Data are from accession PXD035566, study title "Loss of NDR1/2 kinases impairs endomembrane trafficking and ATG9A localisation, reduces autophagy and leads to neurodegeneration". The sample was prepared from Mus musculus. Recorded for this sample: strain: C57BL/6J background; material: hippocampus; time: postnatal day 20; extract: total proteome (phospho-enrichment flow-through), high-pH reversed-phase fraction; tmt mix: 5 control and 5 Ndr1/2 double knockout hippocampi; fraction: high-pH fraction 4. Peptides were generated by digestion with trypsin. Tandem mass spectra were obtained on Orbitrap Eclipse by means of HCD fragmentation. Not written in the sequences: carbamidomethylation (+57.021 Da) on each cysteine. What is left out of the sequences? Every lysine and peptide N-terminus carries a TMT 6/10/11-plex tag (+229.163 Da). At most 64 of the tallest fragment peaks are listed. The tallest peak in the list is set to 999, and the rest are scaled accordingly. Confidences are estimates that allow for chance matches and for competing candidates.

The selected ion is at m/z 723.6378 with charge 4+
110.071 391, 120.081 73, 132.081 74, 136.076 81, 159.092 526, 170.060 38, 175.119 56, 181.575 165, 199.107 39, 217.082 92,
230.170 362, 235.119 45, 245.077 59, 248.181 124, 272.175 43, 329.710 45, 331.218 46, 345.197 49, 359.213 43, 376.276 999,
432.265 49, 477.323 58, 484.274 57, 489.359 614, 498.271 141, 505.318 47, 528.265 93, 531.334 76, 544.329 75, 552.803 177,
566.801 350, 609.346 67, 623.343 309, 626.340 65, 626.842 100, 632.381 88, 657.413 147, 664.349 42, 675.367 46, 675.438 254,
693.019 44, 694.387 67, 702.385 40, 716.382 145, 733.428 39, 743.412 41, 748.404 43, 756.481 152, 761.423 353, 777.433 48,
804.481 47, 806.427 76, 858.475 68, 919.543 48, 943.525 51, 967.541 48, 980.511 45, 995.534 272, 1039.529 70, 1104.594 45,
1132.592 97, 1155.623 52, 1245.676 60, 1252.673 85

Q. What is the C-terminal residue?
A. Lysine (K)

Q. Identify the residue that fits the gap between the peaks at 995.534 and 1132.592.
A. Between the peaks lies a gap of 137.058, matching histidine (H), for which the residue mass is 137.059.

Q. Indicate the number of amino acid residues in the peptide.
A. 20 residues in total.

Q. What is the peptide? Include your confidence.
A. TTVTEPHHIWPTLTDEEWIK - high, 99%

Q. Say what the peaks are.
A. 376.276 = y1, 489.359 = y2, 159.092 = W immonium, 110.071 = H immonium, 230.170 = tag ion, 761.423 = b5, 566.801 = b8(2+), 623.343 = b9(2+), 995.534 = b7, 675.438 = y3, 716.382 = b10(2+), 498.271 = b7(2+), 1132.592 = b8, 528.265 = internal PTLTD, 217.082 = internal TD, 632.381 = b4, 531.334 = b3, 806.427 = b12-18(2+), 858.475 = b6, 1245.676 = b9, 245.077 = internal DE, 432.265 = b2, 967.541 = a7, 804.481 = y4, 331.218 = b1, 1104.594 = a8, 235.119 = internal PH, 329.710 = y3-17(2+), 743.412 = b5-18, 733.428 = a5, 199.107 = internal PT